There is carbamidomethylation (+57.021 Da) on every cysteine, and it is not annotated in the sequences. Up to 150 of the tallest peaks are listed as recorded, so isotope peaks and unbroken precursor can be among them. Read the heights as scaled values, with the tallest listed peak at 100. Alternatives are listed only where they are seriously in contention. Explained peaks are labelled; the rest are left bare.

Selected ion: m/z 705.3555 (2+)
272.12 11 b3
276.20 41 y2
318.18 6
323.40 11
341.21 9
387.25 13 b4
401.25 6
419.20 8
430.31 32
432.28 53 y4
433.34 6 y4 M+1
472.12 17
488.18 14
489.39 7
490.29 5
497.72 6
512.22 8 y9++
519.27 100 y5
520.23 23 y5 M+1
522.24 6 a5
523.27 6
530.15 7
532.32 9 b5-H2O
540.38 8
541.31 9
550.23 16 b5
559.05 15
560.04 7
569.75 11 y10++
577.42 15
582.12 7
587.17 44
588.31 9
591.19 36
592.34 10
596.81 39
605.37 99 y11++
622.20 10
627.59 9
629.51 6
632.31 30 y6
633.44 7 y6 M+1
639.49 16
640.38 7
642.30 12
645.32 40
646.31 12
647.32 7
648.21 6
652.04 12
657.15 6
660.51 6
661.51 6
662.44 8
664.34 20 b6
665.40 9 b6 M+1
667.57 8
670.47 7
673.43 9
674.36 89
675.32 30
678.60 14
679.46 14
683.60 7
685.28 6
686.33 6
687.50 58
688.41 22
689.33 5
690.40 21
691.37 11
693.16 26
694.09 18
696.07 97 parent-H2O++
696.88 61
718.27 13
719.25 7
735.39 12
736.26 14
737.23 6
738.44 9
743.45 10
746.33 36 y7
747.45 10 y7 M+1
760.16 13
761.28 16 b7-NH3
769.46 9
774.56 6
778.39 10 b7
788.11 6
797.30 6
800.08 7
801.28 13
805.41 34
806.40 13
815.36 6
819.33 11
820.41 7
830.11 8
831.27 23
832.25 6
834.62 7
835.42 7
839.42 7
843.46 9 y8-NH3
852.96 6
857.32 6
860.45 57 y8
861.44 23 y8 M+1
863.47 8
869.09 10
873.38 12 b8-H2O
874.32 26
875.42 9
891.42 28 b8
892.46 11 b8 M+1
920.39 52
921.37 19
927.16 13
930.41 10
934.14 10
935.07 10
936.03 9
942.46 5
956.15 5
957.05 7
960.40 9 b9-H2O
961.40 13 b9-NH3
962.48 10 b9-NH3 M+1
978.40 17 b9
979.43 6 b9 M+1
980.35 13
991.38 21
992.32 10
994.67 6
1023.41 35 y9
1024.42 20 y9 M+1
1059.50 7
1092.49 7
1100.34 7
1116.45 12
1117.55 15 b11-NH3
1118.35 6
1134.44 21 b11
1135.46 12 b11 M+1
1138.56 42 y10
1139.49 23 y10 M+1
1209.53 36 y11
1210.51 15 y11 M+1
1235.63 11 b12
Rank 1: SLADYNNLSGVTR
Confidence: 0.99
Alternatives: none close
Chemical formula: C59H96N18O22 | Calculated mass: 1408.6947 Da | Mass error: +1.3 ppm | Intensity explained: 42% | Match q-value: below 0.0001 | Residues whose order the peaks leave open: S1-L2, G10-V11

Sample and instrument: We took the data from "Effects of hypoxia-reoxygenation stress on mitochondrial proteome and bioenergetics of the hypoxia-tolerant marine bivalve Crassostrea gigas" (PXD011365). Species: Magallana gigas. Experimental condition: material: gill mitochondria; extract: phosphoprotein-enriched mitochondrial proteins. Digestion: trypsin. The peptide ions were fragmented by CID. The fragment scans are low resolution (about ±0.5 m/z).